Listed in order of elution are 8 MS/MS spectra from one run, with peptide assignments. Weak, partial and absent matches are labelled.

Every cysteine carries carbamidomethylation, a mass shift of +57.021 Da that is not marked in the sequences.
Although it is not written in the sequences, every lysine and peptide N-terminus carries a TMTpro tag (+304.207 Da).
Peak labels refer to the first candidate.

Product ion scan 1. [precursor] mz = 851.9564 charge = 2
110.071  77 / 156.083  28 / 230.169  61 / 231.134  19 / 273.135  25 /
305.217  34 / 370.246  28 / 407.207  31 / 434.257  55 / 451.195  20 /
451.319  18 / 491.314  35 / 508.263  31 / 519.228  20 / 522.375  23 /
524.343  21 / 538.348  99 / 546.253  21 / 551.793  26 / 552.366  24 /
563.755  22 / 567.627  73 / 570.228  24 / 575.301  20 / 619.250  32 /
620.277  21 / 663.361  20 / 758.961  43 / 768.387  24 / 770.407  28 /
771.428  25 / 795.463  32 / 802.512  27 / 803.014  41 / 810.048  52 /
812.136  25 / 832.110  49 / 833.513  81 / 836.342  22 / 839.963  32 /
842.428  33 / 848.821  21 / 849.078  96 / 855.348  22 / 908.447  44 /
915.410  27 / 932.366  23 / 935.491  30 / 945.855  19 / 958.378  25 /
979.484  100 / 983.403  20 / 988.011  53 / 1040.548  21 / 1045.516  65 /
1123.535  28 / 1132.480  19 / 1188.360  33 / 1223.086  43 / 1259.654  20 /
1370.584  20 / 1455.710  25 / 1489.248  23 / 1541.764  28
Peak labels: 979.484 b6 | 538.348 y2 | 434.257 b1 | 908.447 b5 | 795.463 y4 | 1040.548 y6 | 663.361 b3 | 451.319 y1
Candidates, best first: {"ETQNMAWSK": "high"}

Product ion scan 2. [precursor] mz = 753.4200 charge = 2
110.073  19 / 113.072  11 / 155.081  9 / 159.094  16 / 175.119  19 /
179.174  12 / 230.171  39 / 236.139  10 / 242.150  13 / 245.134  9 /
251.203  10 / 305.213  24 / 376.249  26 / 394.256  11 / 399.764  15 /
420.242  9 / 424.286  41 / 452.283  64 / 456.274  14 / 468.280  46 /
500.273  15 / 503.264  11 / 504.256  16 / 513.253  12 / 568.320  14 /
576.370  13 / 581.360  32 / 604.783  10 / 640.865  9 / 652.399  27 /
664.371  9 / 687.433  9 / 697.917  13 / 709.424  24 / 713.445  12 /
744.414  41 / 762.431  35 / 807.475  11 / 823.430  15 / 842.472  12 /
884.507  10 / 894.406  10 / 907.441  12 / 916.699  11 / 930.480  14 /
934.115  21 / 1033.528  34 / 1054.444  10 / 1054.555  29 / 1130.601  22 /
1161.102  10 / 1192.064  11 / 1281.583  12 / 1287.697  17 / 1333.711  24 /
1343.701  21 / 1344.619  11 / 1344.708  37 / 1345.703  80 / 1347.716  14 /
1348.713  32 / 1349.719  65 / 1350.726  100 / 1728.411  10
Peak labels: 744.414 y6 | 762.431 b5 | 376.249 b1 | 305.213 intact tag | 1130.601 y10 | 175.119 y1 | 159.094 imm(W) | 930.480 y8 | 576.370 b3 | 503.264 y4
Candidates, best first: {"ATVGELQAAWR": "low"}

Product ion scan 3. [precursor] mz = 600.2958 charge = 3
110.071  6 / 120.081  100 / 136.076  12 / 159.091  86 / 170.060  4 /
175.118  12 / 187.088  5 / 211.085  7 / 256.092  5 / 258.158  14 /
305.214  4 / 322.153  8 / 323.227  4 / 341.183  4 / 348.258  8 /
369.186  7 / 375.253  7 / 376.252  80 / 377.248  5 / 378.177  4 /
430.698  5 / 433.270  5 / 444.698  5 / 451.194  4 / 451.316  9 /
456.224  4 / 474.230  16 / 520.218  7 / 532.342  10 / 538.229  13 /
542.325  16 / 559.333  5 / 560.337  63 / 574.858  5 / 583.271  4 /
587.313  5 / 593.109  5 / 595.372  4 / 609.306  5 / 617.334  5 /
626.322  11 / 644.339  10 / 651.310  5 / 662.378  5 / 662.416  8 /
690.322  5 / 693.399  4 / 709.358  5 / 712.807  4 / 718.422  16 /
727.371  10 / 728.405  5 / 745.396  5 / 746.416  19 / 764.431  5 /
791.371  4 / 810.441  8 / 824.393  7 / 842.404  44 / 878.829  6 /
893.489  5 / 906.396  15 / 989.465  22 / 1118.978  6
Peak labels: none made
Candidates, best first: no peptide assigned

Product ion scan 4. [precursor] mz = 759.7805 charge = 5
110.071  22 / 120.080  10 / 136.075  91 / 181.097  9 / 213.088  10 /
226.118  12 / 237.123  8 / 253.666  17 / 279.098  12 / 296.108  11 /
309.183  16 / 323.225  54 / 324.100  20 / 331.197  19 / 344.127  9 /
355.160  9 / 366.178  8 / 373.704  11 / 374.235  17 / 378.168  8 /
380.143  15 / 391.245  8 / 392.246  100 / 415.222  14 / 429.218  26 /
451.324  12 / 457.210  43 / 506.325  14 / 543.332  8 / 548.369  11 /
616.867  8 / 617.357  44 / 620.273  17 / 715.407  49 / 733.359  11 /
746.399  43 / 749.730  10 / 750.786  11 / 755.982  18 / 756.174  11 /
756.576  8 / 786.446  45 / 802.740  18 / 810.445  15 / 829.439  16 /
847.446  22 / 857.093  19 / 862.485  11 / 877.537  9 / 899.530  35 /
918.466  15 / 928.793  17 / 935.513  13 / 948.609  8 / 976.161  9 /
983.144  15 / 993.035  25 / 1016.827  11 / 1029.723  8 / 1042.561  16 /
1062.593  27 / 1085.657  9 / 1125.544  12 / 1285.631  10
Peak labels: 392.246 b1 | 136.075 imm(Y) | 715.407 y10-NH3^2 | 617.357 b3 | 746.399 b4 | 110.071 imm(H) | 847.446 b5 | 324.100 int YC | 857.093 y19^3 | 755.982 prec-NH3^5 | 802.740 y18^3 | 829.439 b5-H2O | 380.143 int TYD | 451.324 y1 | 1125.544 b7 | 226.118 int PQ | 279.098 int YD | 296.108 int YC-CO | 120.080 imm(F) | 355.160 int PQE | 1085.657 y7 | 616.867 y8^2 | 543.332 y7^2 | 948.609 y6 | 366.178 int DHL | 378.168 int YDV
Candidates, best first: {"SPQETYDVYCYVDHLDGDVFHLTVPSK via the M+2 peak": "fairly high"}

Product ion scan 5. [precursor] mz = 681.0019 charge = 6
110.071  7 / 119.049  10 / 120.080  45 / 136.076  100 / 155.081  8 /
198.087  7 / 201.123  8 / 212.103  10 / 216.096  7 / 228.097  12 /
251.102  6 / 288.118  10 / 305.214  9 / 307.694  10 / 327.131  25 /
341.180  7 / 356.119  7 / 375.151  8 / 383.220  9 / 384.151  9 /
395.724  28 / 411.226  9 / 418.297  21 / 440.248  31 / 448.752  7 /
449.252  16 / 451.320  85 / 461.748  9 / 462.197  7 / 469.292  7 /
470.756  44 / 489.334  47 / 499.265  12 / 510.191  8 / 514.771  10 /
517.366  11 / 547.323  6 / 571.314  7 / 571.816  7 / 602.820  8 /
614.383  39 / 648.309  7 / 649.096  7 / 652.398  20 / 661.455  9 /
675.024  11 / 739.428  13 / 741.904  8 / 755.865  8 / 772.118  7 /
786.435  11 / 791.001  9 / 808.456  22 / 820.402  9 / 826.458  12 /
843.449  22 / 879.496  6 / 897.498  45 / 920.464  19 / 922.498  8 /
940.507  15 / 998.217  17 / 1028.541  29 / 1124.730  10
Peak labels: 136.076 imm(Y) | 451.320 y1 | 489.334 b2 | 120.080 imm(F) | 897.498 b6 | 470.756 y6^2 | 614.383 y2 | 1028.541 b7 | 327.131 int PGGD | 843.449 y5 | 808.456 b5-H2O | 418.297 b1 | 652.398 b3 | 940.507 y6 | 739.428 b4 | 826.458 b5 | 499.265 y7^2 | 786.435 y4 | 307.694 y2^2 | 288.118 int SAE | 212.103 int GPG | 461.748 y6-H2O^2 | 305.214 intact tag | 201.123 int LS | 922.498 y6-H2O | 155.081 int GP | 375.151 int SSAE | 216.096 int SQ | 648.309 y11-H2O^2 | 198.087 int SQ-H2O | 251.102 int YS | 879.496 b6-H2O
Candidates, best first: {"LAYSSAMLSSAESSLDFSQSSSLLN[Deamidated]GGSGPGGDYK via the M+1 peak": "fairly high"}

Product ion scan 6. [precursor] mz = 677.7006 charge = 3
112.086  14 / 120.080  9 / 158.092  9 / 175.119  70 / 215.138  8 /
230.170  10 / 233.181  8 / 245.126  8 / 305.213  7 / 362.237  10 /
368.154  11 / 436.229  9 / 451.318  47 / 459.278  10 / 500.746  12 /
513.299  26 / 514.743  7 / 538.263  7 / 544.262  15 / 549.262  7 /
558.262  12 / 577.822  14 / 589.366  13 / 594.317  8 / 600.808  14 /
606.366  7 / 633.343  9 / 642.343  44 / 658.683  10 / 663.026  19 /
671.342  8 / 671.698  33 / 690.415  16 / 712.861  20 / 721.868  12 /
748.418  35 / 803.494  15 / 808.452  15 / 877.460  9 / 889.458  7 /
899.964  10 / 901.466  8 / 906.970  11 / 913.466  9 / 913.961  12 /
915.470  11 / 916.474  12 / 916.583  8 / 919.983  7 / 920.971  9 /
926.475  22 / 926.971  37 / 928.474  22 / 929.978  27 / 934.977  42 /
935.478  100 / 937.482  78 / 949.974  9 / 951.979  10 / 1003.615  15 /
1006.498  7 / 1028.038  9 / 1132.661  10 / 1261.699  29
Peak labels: none made
Candidates, best first: no reliable match

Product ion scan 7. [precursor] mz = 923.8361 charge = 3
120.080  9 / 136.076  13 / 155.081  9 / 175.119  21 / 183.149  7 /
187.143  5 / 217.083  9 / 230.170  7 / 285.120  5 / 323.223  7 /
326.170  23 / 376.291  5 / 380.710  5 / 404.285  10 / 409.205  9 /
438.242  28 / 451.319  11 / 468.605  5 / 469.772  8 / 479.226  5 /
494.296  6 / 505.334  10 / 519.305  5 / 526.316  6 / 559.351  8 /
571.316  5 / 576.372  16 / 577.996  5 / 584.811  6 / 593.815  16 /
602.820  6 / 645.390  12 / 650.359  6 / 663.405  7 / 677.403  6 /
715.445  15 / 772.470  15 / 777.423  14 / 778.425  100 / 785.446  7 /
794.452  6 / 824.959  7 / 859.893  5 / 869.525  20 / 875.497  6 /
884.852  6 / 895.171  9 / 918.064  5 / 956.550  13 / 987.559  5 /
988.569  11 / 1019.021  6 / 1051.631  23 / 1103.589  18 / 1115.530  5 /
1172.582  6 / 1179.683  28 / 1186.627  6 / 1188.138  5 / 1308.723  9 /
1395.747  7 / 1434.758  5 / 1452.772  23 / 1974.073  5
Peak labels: 778.425 b5 | 1179.683 y13 | 326.170 int DPL | 1452.772 y16 | 1051.631 y11 | 175.119 y1 | 869.525 y9 | 1103.589 b8 | 576.372 b3 | 772.470 y8 | 715.445 y7 | 645.390 b4-H2O | 988.569 b7 | 404.285 b1 | 505.334 b2 | 1308.723 y14 | 155.081 int PG | 217.083 int DT | 559.351 y5 | 469.772 y10^2 | 1395.747 y15 | 663.405 b4 | 824.959 y18-H2O^2 | 875.497 b6 | 1186.627 b9-H2O | 526.316 y11^2 | 1434.758 y16-H2O | 1974.073 y21-H2O | 376.291 a1
Candidates, best first: {"VTASDPLDTLGSEGALS[Dehydrated]PGGVASLLR": "low"}

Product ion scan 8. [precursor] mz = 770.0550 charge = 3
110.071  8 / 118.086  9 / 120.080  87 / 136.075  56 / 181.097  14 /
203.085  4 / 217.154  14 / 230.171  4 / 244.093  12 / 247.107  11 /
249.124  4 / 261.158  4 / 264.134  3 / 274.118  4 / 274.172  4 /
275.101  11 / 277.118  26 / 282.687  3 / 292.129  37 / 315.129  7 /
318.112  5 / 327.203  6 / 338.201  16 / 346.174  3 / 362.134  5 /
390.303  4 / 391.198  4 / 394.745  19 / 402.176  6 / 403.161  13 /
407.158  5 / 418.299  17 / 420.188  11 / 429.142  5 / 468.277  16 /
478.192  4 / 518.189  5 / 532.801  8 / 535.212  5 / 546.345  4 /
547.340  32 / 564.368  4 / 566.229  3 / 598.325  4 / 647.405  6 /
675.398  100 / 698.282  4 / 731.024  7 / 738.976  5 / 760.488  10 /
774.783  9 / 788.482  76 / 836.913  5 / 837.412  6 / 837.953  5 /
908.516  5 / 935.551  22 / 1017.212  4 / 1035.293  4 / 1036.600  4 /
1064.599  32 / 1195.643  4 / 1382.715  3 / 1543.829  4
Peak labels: 675.398 b3 | 120.080 imm(F) | 788.482 b4 | 136.075 imm(Y) | 292.129 int QY | 547.340 b2 | 1064.599 b6 | 277.118 int FE | 935.551 b5 | 418.299 b1 | 217.154 y2 | 244.093 int DQ | 420.188 int QYQ | 760.488 a4 | 118.086 y1 | 315.129 int ADQ | 327.203 y3-H2O | 647.405 a3 | 407.158 int DQY | 535.212 int DQYQ | 318.112 int MAD | 391.198 int YQV | 261.158 int LF | 478.192 int ADQY | 249.124 int FE-CO | 1195.643 b7 | 390.303 a1 | 1036.600 a6 | 203.085 int MA | 264.134 int QY-CO
Candidates, best first: {"LEQLFEMADQYQYQVV": "high"}

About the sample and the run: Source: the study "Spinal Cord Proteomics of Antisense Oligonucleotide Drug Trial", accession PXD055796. This sample is of Homo sapiens origin. Urea lysis, LysC/trypsin digestion, HLB desalting, TMT labelling with a pooled internal standard per batch, high-pH reversed-phase offline fractionation, nano C18 180-min gradient, data-dependent HCD MS/MS on Orbitrap Astral. Conditions of this sample: run type: fraction series; material: spinal cord tissue; extract: high-pH reversed-phase peptide fraction; fraction: 87. The proteins had been digested by trypsin. For these measurements the instrument was Orbitrap Astral and fragmentation was done by HCD.